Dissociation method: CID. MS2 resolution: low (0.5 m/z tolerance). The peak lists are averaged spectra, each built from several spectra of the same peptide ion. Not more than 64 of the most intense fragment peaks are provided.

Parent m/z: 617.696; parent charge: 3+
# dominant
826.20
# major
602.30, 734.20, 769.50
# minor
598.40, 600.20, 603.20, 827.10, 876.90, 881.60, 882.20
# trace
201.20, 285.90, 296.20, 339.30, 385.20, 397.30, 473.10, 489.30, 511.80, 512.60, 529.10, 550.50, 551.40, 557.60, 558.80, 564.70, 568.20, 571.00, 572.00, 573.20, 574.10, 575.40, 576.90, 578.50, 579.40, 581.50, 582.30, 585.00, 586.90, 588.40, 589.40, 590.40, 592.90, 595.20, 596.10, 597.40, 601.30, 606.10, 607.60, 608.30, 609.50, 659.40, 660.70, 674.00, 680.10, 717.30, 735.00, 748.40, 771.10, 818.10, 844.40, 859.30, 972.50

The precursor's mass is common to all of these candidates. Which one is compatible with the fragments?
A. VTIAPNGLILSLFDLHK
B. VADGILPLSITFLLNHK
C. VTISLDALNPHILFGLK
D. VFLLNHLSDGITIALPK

The answer is A. Totals of matched b and y ions: 13 for A, 4 for B, 7 for C and 5 for D.

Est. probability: 99%
Assignments: 826.20 (y15++), 734.20 (y13++), 769.50 (y14++), 600.20 (y10++), 201.20 (b2+), 385.20 (b4+), 296.20 (b3-H2O+)